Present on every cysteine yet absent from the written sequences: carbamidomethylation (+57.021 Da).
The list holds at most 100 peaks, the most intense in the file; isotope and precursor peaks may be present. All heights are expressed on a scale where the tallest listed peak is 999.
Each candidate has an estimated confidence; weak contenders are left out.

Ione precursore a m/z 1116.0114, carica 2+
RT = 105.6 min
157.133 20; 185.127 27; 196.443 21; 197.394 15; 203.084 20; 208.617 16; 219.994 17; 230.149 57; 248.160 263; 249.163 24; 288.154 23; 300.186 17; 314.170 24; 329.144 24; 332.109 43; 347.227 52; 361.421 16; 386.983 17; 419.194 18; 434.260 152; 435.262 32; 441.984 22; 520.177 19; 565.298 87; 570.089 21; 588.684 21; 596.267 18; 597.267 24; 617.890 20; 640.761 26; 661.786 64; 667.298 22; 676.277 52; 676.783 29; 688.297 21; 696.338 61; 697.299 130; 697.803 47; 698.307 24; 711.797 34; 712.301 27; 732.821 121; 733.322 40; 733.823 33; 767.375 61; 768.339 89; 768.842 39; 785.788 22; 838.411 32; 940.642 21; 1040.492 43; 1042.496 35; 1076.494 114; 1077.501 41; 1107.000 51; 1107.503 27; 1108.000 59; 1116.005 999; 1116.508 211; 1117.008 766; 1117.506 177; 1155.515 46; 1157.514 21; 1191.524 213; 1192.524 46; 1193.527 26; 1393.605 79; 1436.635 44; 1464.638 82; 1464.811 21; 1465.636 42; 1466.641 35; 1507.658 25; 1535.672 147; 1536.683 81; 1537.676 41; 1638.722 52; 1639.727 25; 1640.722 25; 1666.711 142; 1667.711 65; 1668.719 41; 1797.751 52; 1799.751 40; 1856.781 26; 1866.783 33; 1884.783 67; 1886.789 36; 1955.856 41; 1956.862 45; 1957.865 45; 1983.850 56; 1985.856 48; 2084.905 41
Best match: LAEQAERYDDMAAAMMSVTK
Chance of being right: 0.99
Modifications: none
Precursor error: +0.6 ppm
Bond coverage: 13 of 19
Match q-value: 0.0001
From protein: Tyrosine 3-monooxygenase/tryptophan 5-monooxygenase activation protein, beta polypeptide like (LOC115567184, A0A671V5M6)
Observed mass: 2230.008 Da
Order taken from the database: L1-A2, Q4-D9
Annotated peaks: 248.16 y2 | 347.23 y3 | 434.26 y4 | 565.30 y5 | 696.34 y6 | 767.38 y7 | 838.41 y8 | 1040.49 y10 | 1155.52 y11 | 185.13 b2 | 314.17 b3 | 1076.49 b9 | 1191.52 b10 | 596.27 b10(2+) | 661.79 b11(2+) | 1393.61 b12 | 697.30 b12(2+) | 1464.64 b13 | 732.82 b13(2+) | 1535.67 b14 | 768.34 b14(2+) | 1666.71 b15 | 1797.75 b16 | 1884.78 b17 | 1983.85 b18 | 2084.91 b19 | 230.15 y2-H2O | 688.30 b12-H2O(2+) | 1866.78 b17-H2O | 157.13 a2 | 1436.64 a13 | 1638.72 a15 | 1856.78 a17 | 1955.86 a18 | 1107.00 prec-H2O(2+) | 1116.01 prec(2+) | 203.08 int. MA | 288.15 int. SVT | 329.14 int. AEQ | 419.19 int. MSVT | 249.16 y2 M+1 | 435.26 y4 M+1 | 697.80 b12(2+) M+1 | 698.31 b12(2+) M+2 | 733.32 b13(2+) M+1 | 733.82 b13(2+) M+2 | 768.84 b14(2+) M+1 | 1077.50 b9 M+1 | 1107.50 prec-H2O(2+) M+1 | 1108.00 prec-H2O(2+) M+2 | 1116.51 prec(2+) M+1 | 1192.52 b10 M+1 | 1193.53 b10 M+2 | 1465.64 b13 M+1 | 1466.64 b13 M+2 | 1536.68 b14 M+1 | 1537.68 b14 M+2 | 1639.73 a15 M+1 | 1640.72 a15 M+2 | 1667.71 b15 M+1 | 1668.72 b15 M+2 | 1956.86 a18 M+1 | 1957.87 a18 M+2

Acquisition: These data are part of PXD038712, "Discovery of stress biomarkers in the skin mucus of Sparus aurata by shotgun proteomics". Derived from Sparus aurata. Sample conditions: material: skin mucus; treatment: hypoxia. Protein digestion was performed with trypsin. Acquisition instrument: Q Exactive.